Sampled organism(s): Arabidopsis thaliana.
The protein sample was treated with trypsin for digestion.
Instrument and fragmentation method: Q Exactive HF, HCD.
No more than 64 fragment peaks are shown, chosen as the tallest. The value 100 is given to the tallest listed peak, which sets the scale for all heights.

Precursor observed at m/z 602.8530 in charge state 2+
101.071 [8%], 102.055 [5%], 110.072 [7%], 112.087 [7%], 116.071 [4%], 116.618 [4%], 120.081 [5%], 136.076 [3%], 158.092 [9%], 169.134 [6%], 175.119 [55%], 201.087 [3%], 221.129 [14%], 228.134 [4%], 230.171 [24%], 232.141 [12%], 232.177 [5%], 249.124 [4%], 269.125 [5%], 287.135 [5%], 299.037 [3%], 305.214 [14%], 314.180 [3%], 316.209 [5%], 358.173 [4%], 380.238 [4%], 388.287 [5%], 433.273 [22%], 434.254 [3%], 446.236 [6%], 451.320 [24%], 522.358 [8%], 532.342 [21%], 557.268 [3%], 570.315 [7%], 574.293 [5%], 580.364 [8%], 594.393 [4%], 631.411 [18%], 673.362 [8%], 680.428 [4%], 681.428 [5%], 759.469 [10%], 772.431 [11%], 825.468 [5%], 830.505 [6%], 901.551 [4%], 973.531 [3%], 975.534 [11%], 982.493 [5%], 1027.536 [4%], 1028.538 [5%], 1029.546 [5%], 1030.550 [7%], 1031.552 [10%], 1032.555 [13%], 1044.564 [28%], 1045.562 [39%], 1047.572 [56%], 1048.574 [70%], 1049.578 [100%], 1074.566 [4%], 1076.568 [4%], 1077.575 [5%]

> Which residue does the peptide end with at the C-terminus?
R, arginine.

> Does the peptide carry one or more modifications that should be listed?
Yes, this peptide has a TMTpro tag on the N-terminus.

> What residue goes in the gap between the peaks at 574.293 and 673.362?
Gap: 99.069 | Match: valine (V) | Residue mass: 99.068

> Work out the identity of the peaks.
175.119: y1
446.236: y4
574.293: y5
673.362: y6
772.431: y7
433.273: b1
532.342: b2
631.411: b3
759.469: b4
830.505: b5
901.551: b6
158.092: y1-17
287.135: y2-17
358.173: y3-17
557.268: y5-17
101.071: imm. Q
102.055: imm. E
112.087: imm. R-17
305.214: cleaved tag

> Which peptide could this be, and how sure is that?
[+304.2071]-QVVQAAER
Est. probability: 99%
Alternative assignments: nothing close

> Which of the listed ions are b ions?
b1, b2, b3, b4, b5 and b6.

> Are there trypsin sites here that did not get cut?
Zero missed sites.

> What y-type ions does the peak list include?
y1, y4, y5, y6 and y7.